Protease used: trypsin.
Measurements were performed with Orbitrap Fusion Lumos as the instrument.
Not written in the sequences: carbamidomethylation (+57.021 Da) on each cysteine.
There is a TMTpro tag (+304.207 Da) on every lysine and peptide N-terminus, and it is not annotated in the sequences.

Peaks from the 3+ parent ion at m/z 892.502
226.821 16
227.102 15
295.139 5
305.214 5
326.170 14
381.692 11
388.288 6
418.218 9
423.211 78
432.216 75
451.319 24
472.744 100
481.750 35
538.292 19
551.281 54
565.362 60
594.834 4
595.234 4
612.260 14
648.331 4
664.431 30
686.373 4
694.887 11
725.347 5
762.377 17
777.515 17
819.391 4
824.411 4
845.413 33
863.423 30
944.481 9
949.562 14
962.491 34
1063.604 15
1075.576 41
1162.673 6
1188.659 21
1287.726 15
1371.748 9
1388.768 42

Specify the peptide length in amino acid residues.
The peptide has 19 residues.

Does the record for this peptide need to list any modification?
No, nothing to report.

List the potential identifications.
MDPNTVLIVPEVNGDLVNK
How sure: 0.99
Lower-ranked matches: none

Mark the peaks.
565.362 y(2), 551.281 b(2), 1388.768 y(10), 1075.576 b(7), 962.491 b(6), 845.413 b(5)-H2O, 863.423 b(5), 664.431 y(3), 451.319 y(1), 1188.659 b(8), 777.515 y(4), 762.377 b(4), 227.102 PE internal, 1287.726 b(9), 1063.604 y(7), 326.170 VPE internal, 949.562 y(6), 612.260 PEVNGD internal, 694.887 y(10)++, 1371.748 y(10)-NH3, 944.481 b(6)-H2O, 1162.673 y(8), 305.214 tag ion, 686.373 y(10)-NH3++, 648.331 b(3)

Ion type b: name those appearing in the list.
b2, b3, b4, b5, b6, b7, b8 and b9.

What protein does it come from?
Aspartate-semialdehyde dehydrogenase (asd, Q6MQI2), residues 93 to 111.